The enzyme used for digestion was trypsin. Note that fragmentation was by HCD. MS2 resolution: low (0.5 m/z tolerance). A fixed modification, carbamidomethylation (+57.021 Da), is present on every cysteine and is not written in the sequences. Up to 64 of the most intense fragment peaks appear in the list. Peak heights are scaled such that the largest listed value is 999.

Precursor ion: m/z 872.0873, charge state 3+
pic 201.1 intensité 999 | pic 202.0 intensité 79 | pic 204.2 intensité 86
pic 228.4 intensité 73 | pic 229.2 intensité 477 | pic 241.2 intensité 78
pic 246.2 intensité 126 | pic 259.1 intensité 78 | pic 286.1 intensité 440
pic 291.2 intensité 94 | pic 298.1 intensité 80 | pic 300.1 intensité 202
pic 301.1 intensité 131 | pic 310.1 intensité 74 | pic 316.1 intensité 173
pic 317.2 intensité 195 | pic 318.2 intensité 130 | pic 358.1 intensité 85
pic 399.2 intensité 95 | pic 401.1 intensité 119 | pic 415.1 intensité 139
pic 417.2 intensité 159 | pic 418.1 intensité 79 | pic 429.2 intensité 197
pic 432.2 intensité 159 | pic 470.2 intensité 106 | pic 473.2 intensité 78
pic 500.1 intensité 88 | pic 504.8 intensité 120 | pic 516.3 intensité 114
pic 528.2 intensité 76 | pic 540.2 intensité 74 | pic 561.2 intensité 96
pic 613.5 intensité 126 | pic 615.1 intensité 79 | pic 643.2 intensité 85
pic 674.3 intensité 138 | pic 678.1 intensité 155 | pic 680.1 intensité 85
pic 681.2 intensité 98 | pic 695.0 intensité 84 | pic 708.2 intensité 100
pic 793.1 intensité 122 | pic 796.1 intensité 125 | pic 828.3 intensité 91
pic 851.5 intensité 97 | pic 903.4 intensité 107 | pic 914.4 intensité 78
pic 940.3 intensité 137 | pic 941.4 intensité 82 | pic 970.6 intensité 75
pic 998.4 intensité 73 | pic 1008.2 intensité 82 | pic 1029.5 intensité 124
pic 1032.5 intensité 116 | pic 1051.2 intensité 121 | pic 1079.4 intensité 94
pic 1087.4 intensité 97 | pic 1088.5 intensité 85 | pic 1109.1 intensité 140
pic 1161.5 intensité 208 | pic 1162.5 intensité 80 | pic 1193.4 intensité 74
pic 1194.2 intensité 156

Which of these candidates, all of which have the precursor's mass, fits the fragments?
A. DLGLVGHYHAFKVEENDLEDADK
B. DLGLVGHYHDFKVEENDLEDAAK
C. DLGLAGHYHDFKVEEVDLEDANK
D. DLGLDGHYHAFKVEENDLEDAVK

Selected: D, DLGLDGHYHAFKVEENDLEDAVK.

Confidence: 99%
Marked peaks:
246.2 y2
317.2 y3
432.2 y4
561.2 y5
674.3 y6
903.4 y8
1032.5 y9
1161.5 y10
695.0 y12^2
1051.2 y18^2
1193.4 y21^2
229.2 b2
286.1 b3
399.2 b4
708.2 b7
504.8 b9^2
1079.4 b10
540.2 b10^2
678.1 b12^2
528.2 b14^3
300.1 y3-NH3
201.1 a2
1162.5 y10 iso1